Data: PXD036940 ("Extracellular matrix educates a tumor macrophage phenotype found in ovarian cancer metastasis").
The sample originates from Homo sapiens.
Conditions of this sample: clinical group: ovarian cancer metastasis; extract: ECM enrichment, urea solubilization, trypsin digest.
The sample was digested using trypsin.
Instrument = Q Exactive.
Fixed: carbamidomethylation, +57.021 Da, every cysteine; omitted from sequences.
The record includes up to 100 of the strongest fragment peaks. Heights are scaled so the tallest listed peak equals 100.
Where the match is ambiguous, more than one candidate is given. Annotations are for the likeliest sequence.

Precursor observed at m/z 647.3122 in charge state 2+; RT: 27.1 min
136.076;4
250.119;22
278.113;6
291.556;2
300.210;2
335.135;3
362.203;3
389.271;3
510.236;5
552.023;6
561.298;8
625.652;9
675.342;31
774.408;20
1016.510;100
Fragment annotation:
1016.510: y10
675.342: y6
250.119: a2
774.408: y7
561.298: y5
278.113: b2
136.076: Y immonium
335.135: b3
362.203: y3
Call: NYGANVNAQSQK [confident, 99%]
Chemical formula: C53H84N18O20
Theoretical neutral mass: 1292.6109 Da
Mass error: -0.8 ppm
Matched intensity: 88%
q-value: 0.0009
Species: Homo sapiens
Observed mass: 1292.610 Da
Specificity: one end was not made by the enzyme